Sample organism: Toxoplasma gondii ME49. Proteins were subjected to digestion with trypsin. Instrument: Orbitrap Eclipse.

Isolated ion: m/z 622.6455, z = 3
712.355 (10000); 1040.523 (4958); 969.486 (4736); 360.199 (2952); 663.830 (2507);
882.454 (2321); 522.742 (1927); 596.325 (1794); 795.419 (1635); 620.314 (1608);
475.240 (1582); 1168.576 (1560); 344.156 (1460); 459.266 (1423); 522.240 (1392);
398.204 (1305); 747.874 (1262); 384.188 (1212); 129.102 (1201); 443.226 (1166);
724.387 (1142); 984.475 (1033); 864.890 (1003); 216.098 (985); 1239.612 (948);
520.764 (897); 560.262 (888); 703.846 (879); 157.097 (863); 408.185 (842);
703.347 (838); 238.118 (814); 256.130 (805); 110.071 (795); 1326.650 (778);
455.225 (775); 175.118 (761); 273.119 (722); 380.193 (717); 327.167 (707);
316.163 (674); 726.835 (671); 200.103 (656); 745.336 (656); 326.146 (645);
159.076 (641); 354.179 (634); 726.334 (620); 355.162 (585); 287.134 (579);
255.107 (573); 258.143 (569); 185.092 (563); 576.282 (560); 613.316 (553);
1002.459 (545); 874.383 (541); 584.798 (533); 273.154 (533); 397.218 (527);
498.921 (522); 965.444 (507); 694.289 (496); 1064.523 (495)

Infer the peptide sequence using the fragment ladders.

From precursor m/z 622.6455 and charge 3+, the neutral mass comes to 1864.915 Da.

y series | from C-terminus | start H2O + H+ (19.018):
y1 175.118: +156.100 = R
y(n) 360.199: +185.081 = possibly A + N, or G + Q
y(n) 459.266: +99.067 = V
y(n) 596.325: +137.059 = H
y(n) 724.387: +128.062 = Q
y(n) 795.419: +71.032 = A
y(n) 882.454: +87.035 = S
y(n) 969.486: +87.032 = S
y(n) 1040.523: +71.037 = A
y(n) 1168.576: +128.053 = Q
y(n) 1239.612: +71.036 = A
y(n) 1326.650: +87.038 = S
MH+ minus the last y ion: 539.27 = residues left unassigned

Here is the b series, read from the N-terminus and starting from a proton (1.007):
b(n) 157.097: +156.090 = possibly R, or G + V
b(n) 258.143: +101.046 = T
b(n) 443.226: +185.083 = possibly A + N, or G + Q
b(n) 984.475: +541.249 = residues left unassigned

Across the two ladders, b 443.226 to the complement of y 1326.650: 97.05 = P

These singly charged ions give only part of the sequence: [156.090]T[185.083]PSAQASSAQHV[185.081]R.

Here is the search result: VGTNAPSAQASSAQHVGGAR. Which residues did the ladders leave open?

156.090 Da is VG, whose residues add up to 156.090.
185.083 Da is NA, whose residues add up to 185.080.
185.081 Da is GGA, whose residues add up to 185.080.
Peptide mass: 1864.914 Da (calculated).

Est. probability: 99%
Interpreted peaks: 110.071 -> immonium H, 129.102 -> a2, 157.097 -> b2, 159.076 -> internal-GT, 175.118 -> y1, 185.092 -> internal-PS, 200.103 -> internal-AQ, 216.098 -> internal-TN, 238.118 -> internal-APS-H2O, 255.107 -> internal-GTN-H2O, 256.130 -> internal-APS, 258.143 -> b3, 273.119 -> internal-GTN, 287.134 -> internal-TNA, 327.167 -> internal-APSA, 344.156 -> internal-GTNA, 354.179 -> b4-H2O, 355.162 -> b4-NH3, 360.199 -> y4, 384.188 -> internal-TNAP, 443.226 -> b5, 455.225 -> internal-PSAQA, 459.266 -> y5, 520.764 -> y11^2+, 576.282 -> y12-NH3^2+, 584.798 -> y12^2+, 596.325 -> y6, 620.314 -> y13^2+, 663.830 -> y14^2+, 703.347 -> y15-H2O^2+, 703.846 -> y15-NH3^2+, 712.355 -> y15^2+, 724.387 -> y7, 747.874 -> y16^2+, 795.419 -> y8, 882.454 -> y9, 969.486 -> y10, 984.475 -> b11, 1040.523 -> y11, 1168.576 -> y12, 1239.612 -> y13, 1326.650 -> y14